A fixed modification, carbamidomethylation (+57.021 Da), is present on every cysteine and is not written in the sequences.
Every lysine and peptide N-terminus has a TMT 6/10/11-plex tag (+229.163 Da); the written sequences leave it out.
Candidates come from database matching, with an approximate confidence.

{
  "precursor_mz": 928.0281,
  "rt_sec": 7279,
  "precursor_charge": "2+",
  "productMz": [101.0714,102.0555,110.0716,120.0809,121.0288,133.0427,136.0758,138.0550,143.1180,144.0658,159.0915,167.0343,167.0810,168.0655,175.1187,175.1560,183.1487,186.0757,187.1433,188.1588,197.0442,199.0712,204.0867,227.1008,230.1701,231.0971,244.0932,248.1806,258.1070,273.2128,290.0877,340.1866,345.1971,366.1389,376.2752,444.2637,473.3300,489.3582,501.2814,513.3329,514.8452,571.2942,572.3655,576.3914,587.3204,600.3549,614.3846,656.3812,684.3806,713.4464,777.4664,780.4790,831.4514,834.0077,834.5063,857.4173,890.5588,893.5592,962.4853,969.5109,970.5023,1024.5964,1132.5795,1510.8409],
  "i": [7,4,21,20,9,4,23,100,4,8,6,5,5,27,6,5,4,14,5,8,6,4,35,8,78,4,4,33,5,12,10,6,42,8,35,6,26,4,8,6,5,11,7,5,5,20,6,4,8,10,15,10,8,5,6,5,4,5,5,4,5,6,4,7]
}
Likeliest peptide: DPELFMLGFSLK
Probability: 0.99
Theoretical neutral mass: 1854.0367 Da
Share of listed intensity explained: 33%
Precursor neutral mass: 1854.042 Da
Residues the ladder does not order: P2-E3
Labelled peaks:
102.0555: immonium E
120.0809: immonium F
230.1701: tag ion
340.1866: int PEL
345.1971: b1+
376.2752: y1+
489.3582: y2+
571.2942: b3+
576.3914: y3+
656.3812: a4+
684.3806: b4+
780.4790: y5+
831.4514: b5+
893.5592: y6+
962.4853: b6+
1024.5964: y7+
1132.5795: b8+
1510.8409: y11+

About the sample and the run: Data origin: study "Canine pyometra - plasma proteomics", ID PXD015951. Sample organism: Canis lupus familiaris. The sample: material: blood plasma. Proteolysis: trypsin. The mass spectrometer used for acquisition was Q Exactive Plus.